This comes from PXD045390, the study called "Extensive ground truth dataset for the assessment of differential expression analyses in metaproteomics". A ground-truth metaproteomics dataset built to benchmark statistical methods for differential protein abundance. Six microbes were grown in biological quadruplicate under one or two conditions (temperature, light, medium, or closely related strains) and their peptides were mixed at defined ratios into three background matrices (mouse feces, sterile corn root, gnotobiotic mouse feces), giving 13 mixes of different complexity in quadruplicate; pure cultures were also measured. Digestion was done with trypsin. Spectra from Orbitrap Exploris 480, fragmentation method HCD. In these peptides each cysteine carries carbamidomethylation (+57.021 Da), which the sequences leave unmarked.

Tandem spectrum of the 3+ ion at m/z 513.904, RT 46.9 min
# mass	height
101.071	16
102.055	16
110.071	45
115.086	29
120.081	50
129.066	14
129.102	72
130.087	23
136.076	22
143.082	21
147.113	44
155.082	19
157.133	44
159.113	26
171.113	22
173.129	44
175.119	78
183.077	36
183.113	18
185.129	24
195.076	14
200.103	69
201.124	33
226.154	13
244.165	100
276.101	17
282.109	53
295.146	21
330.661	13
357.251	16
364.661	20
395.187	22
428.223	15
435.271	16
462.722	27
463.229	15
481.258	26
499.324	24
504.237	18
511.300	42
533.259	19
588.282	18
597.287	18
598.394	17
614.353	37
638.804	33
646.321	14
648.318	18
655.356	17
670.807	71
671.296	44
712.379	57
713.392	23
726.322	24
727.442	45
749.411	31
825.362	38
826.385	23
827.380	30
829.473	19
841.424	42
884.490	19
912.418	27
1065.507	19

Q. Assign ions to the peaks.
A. y1 +R (175.119); y3 +FI (435.271); y5 +GY (655.356); y6 +G (712.379); y7 +E (841.424); y9 +SH (1065.507); y9(2+) (533.259); y10(2+) +Q (597.287); y11(2+) +M[+15.9949] (670.807); b2 +AQ (200.103); y10-18(2+) (588.282); y11-64(2+) (638.804); y12-17(2+) (726.322); b2-17 (183.077); Imm-Q (101.071); Imm-E (102.055); Imm-H (110.071); Imm-F (120.081); Imm-Y (136.076)

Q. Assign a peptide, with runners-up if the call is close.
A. {"AQM[+15.9949]QSHEGGYFIR": 0.99}